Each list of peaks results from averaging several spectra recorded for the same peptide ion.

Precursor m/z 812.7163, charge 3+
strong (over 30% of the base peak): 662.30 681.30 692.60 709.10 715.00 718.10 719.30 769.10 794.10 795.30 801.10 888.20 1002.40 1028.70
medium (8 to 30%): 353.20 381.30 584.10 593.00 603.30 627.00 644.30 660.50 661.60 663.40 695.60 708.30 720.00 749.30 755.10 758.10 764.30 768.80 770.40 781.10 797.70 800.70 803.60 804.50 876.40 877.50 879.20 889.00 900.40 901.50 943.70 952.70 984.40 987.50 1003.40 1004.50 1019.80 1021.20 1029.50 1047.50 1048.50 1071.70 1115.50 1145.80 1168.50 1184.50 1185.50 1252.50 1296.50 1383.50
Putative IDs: {"FFTHEPQDIHHFSPMGFPHK": "99%"}
Mods: none; Formula: C115H154N30O28S; Theoretical neutral mass: 2435.1270 Da; Bond coverage: 11 of 19; Source protein: Clusterin (Clu, P05371); Residues: 194-213; Stretches of unproven order: P6-D8, S13-F17, P18-H19
Fragment ions:
| m/z | ion |
|---|---|
| 381.30 | y3 |
| 900.40 | y8 |
| 1047.50 | y9 |
| 1184.50 | y10 |
| 593.00 | y10^2 |
| 661.60 | y11^2 |
| 718.10 | y12^2 |
| 888.20 | y15^2 |
| 952.70 | y16^2 |
| 1021.20 | y17^2 |
| 681.30 | y17^3 |
| 1071.70 | y18^2 |
| 715.00 | y18^3 |
| 662.30 | b5 |
| 1002.40 | b8 |
| 1115.50 | b9 |
| 1252.50 | b10 |
| 627.00 | b10^2 |
| 695.60 | b11^2 |
| 769.10 | b12^2 |
| 1028.70 | b17^2 |
| 1145.80 | b19^2 |
| 795.30 | y7-H2O |
| 644.30 | b5-H2O |
| 984.40 | b8-H2O |
| 663.40 | b5 isotope |
| 901.50 | y8 isotope |
| 1003.40 | b8 isotope |
| 1048.50 | y9 isotope |
| 1185.50 | y10 isotope |

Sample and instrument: Sample species: Rattus norvegicus. Fragment ions were generated by CID. The fragment scans are low resolution (about ±0.5 m/z).